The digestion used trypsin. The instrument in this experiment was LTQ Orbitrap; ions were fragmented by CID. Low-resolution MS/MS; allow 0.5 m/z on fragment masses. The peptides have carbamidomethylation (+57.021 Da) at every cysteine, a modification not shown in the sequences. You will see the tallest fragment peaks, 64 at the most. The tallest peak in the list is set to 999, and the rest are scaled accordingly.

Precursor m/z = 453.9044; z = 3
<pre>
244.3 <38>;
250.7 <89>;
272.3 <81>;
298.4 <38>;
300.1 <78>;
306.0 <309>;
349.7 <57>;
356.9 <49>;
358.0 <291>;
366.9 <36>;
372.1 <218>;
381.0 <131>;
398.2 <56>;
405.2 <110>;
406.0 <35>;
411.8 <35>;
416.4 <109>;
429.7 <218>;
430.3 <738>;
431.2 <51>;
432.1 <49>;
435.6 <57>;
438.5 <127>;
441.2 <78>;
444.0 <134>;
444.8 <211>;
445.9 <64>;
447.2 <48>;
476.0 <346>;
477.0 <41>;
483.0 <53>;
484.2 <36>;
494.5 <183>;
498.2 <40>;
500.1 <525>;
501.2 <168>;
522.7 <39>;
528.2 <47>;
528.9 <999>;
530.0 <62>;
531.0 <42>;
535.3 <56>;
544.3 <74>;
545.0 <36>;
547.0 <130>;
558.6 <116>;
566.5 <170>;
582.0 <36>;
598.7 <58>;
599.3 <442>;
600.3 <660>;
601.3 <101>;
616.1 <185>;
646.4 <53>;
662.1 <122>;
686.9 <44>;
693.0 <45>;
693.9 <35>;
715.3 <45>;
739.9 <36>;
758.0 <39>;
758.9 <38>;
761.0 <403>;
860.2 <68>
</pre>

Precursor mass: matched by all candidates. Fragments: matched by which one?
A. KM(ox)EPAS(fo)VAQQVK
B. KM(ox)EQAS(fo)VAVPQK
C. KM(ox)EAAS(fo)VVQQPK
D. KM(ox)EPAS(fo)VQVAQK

C, KM(ox)EAAS(fo)VVQQPK.

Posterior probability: 0.90
Annotated peaks:
- 250.7: y4(2+)
- 349.7: y6(2+)
- 372.1: y3
- 381.0: b7(2+)
- 405.2: b3
- 406.0: b3 M+1
- 430.3: b8(2+)
- 476.0: b4
- 477.0: b4 M+1
- 494.5: b9(2+)
- 500.1: y4
- 501.2: y4 M+1
- 547.0: b5
- 558.6: b10(2+)
- 599.3: y5
- 616.1: y11(2+)
- 662.1: b6
- 761.0: b7
- 860.2: b8